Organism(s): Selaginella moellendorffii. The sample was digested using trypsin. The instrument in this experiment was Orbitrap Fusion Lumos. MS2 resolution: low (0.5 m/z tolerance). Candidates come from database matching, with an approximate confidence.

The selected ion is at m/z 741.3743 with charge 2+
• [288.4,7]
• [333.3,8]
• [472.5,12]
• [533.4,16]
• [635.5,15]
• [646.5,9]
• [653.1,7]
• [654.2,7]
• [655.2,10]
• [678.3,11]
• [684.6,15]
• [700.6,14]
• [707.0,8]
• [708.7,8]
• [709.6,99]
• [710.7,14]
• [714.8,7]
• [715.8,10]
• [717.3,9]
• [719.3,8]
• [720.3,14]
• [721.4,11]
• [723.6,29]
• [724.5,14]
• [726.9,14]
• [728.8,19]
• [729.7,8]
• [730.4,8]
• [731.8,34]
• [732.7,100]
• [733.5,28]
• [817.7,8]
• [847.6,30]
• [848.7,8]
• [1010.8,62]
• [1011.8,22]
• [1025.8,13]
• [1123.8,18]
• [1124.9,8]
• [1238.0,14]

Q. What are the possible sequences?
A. M[Oxidation]PNIYNSLTVTGR (confident)

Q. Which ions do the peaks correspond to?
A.
| m/z | ion |
|---|---|
| 732.7 | prec-H2O^2 |
| 1010.8 | y9 |
| 847.6 | y8 |
| 1011.8 | y9 13C |
| 1123.8 | y10 |
| 533.4 | y5 |
| 635.5 | b5 |
| 1238.0 | y11 |
| 472.5 | b4 |
| 646.5 | y6 |
| 333.3 | y3 |
| 848.7 | y8 13C |
| 1124.9 | y10 13C |

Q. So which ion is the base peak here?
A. The ion observed at m/z 732.7 is prec-H2O^2. It represents the whole peptide after loss of water.

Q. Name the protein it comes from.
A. ATP synthase subunit beta (atpB, C7B2G1), residues 38 to 50; it is shared, with other genes numbering 1.

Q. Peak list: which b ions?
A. b4 and b5.